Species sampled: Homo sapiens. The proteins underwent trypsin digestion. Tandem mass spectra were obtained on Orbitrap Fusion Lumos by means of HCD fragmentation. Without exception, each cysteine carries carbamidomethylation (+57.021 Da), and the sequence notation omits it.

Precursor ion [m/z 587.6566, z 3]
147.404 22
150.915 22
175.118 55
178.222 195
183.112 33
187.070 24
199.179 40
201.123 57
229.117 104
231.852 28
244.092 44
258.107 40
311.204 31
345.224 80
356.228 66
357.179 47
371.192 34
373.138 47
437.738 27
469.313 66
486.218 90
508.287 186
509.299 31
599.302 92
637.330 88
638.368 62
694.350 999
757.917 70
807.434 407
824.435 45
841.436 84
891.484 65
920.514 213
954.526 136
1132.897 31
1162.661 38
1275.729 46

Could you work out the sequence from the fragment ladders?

Precursor: m/z 587.6566; charge: 3+; neutral mass: 1759.948 Da.

y series read C-terminus first; origin at water plus a proton (19.018):
y1 175.118: +156.100 = R
y3 345.224: +170.106 = a gap that may be A + V, or G + L/I (this step gives no order)
y4 508.287: +163.063 = Y
y5 637.330: +129.043 = E
y6 694.350: +57.020 = G
y7 807.434: +113.084 = L/I
y8 920.514: +113.080 = L/I
y(n) 1162.661: +242.147 = a gap that may be K + N (this step gives no order)
y(n) 1275.729: +113.068 = L/I
Mass difference, last y ion to MH+: 485.23 = an unresolved gap

b fragments, read from the N-terminus, starting with one proton (1.007):
b2 229.117: +228.110 = a gap that may be D + L/I, or E + V, or M + P (this step gives no order)
b3 357.179: +128.062 = Q
b4 486.218: +129.039 = E
b5 599.302: +113.084 = L/I
b(n) 841.436: +242.134 = a gap that may be E + L/I, or K + N (this step gives no order)
b(n) 954.526: +113.090 = L/I

Putting the steps together: <228.110>QEL<242.134>LLGEY<170.106>R. This is not a full sequence. L = Leu or Ile.

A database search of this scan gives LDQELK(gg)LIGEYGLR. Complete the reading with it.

LD accounts for the 228.110 gap (calc. 228.111).
K(gg) accounts for the 242.134 gap (calc. 242.138).
GL accounts for the 170.106 gap (calc. 170.106).
Total: 1759.947 Da calculated, 1759.948 Da from the precursor.

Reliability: very strong
Assigned peaks:
175.118,y1
345.224,y3
508.287,y4
637.330,y5
694.350,y6
807.434,y7
920.514,y8
1162.661,y9
1275.729,y10
638.368,y10++
824.435,y13++
229.117,b2
357.179,b3
486.218,b4
599.302,b5
841.436,b6
954.526,b7
757.917,y12-H2O++
201.123,a2
187.070,internal-GE
244.092,internal-DQ
258.107,internal-QE
356.228,internal-LK(gg)
371.192,internal-QEL
469.313,internal-LK(gg)L